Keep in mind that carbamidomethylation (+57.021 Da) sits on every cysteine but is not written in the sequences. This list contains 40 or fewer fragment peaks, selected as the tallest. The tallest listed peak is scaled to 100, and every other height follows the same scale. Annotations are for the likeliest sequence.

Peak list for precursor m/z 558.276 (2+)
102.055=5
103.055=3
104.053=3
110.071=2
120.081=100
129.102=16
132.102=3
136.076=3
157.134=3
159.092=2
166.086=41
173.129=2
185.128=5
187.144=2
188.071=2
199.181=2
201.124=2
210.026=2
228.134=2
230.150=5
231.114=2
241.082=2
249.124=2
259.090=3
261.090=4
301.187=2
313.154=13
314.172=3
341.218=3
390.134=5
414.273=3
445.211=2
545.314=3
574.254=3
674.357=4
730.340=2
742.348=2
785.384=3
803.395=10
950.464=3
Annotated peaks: 166.086 is y1, 313.154 is y2, 230.150 is b2, 301.187 is b3, 414.273 is b4, 545.314 is b5, 674.357 is b6, 803.395 is b7, 950.464 is b8, 785.384 is b7-H2O, 157.134 is int AL-CO, 185.128 is int AL, 241.082 is int EE-H2O, 259.090 is int EE, 261.090 is int ME, 390.134 is int MEE, 445.211 is int ALME, 102.055 is immonium E, 104.053 is immonium M, 120.081 is immonium F
Assignment: TKALMEEFF
Estimated probability: 99%
Modifications: none
Formula: C52H78N10O15S
Intensity explained: 79%
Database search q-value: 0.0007
Taxon: Homo sapiens
Neutral mass: 1114.537 Da
Residues whose order the peaks leave open: T1-K2

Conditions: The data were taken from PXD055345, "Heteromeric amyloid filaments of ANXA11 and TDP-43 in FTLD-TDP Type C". Sample organism: Homo sapiens. Recorded for this sample: material: prefrontal cortex, sarkosyl-insoluble filament extract; clinical group: FTLD-TDP type C; extract: sarkosyl-insoluble, chymotrypsin digest; fraction: 3. The protease here was chymotrypsin. The peptide ions were fragmented by HCD; the mass spectrometer was Q Exactive Plus.